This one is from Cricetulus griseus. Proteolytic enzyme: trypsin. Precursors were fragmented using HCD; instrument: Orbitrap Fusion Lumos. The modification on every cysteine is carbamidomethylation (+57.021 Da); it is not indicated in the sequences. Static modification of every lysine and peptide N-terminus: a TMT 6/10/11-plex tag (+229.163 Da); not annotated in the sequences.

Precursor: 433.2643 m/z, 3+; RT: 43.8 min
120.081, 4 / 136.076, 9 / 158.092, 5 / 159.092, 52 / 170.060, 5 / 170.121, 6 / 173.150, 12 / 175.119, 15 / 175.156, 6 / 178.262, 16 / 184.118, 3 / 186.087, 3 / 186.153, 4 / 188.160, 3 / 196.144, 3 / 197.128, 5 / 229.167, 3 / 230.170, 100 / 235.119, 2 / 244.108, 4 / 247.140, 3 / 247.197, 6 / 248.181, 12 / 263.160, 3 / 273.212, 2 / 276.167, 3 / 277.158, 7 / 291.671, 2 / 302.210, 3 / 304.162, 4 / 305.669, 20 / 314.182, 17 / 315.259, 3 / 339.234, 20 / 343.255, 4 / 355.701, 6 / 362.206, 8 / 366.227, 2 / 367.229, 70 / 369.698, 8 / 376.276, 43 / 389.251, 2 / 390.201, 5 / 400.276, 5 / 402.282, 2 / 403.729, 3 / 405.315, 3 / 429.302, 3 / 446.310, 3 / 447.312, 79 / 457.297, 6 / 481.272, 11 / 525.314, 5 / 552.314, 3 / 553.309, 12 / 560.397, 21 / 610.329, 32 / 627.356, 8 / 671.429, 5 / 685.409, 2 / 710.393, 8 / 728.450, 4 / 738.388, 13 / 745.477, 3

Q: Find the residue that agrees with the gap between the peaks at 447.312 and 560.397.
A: That is a gap of 113.085, so it matches leucine or isoleucine (L/I) (residue mass 113.084).

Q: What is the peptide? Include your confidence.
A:
  HWGQIAK	confident, 99%

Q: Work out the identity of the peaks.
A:
ion	m/z
int(GQ-CO)	158.09
imm(W)	159.09
b1++	184.12
int(GQ)	186.09
tag ion	230.17
int(WG)	244.11
b2++	277.16
b3++	305.67
a1+	339.23
b1+	367.23
b4++	369.70
y1+	376.28
y2-H2O+	429.30
y2+	447.31
a2+	525.31
b2+	553.31
y3+	560.40
b3+	610.33
y4-NH3+	671.43
a4+	710.39
y5-NH3+	728.45
b4+	738.39
y5+	745.48

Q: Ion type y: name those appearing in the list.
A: y1, y2, y3 and y5.

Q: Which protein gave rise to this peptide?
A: Lipase (Lipa, G3HQY6), residues 293 to 299 (shared; other genes: 1).

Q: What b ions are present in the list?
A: b1, b2, b3 and b4.